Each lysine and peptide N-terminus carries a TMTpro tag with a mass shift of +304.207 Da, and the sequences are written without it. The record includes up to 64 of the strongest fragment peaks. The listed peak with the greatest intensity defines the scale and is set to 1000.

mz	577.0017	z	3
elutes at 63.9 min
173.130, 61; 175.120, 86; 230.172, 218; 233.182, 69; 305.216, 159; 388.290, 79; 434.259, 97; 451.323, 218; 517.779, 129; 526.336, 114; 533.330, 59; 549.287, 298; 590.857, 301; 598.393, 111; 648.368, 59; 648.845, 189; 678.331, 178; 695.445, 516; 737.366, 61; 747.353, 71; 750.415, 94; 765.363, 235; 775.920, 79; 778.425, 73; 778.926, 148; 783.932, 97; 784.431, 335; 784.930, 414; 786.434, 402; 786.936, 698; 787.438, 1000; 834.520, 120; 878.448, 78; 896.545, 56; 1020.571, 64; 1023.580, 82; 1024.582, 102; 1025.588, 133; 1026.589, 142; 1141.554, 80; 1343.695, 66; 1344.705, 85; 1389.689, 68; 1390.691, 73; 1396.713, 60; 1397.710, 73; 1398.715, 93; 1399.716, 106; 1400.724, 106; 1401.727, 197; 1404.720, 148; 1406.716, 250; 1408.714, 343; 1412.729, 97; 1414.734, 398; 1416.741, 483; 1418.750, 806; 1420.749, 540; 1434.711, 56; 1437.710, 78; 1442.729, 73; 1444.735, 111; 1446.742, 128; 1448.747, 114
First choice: EDESIRPFK
Estimated probability: 99%
Also possible: none
Calculated mass: 1727.9703 Da | Share of listed intensity explained: 23% | Bonds covered: 8 of 8 | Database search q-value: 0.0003 | Source protein: Epoxide hydrolase 1 (Ephx1, Q9D379) | Taxon: Mus musculus | Stretches of unproven order: none
Peak identities: y1 (451.323) | y2 (598.393) | y3 (695.445) | y6²⁺ (526.336) | y7²⁺ (590.857) | y8²⁺ (648.368) | b1 (434.259) | b2 (549.287) | b3 (678.331) | b4 (765.363) | b5 (878.448) | b6²⁺ (517.779) | y4-NH3 (834.520) | b4-H2O (747.353) | a4 (737.366) | tag ion (305.216)

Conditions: Sample organism: Mus musculus. The sample: run type: fraction series; material: cerebellum; fraction: 64. Protein cleavage by trypsin. MS instrument: Orbitrap Exploris 480 | fragmentation: HCD.